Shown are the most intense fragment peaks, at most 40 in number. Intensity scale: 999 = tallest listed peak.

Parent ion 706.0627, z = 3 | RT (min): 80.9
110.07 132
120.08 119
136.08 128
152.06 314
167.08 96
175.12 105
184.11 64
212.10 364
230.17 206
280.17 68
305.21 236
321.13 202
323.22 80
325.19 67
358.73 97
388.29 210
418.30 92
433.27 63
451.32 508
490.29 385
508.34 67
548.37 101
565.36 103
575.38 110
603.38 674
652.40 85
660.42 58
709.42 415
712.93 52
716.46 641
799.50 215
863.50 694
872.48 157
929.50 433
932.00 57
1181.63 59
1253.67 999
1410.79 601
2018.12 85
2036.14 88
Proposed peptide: [TMTpro]-GQILM[Oxidation]PNIGYGSNK[TMTpro]
Chance of being right: 0.99
PTMs: a TMTpro tag on the N-terminus, oxidation on M5 and a TMTpro tag on K14
Theoretical neutral mass: 2115.1644 Da
Precursor mass error: +0.9 ppm
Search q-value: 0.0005
Precursor neutral mass: 2115.166 Da
Stretches of unproven order: G1-Q2, P6-I8
Labelled peaks:
136.08	immonium Y
184.11	int. PN-CO
212.10	int. PN
305.21	intact tag
325.19	int. PNI
451.32	y1
490.29	b2
565.36	y2
575.38	a3
603.38	b3
652.40	y3
709.42	y4
716.46	b4
799.50	b5-CH4SO
863.50	b5
872.48	y5
929.50	y6

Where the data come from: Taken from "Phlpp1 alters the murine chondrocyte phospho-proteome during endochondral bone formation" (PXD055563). Taxon: Mus musculus. The proteins underwent trypsin digestion. Mass spectrometer: Orbitrap Fusion Lumos.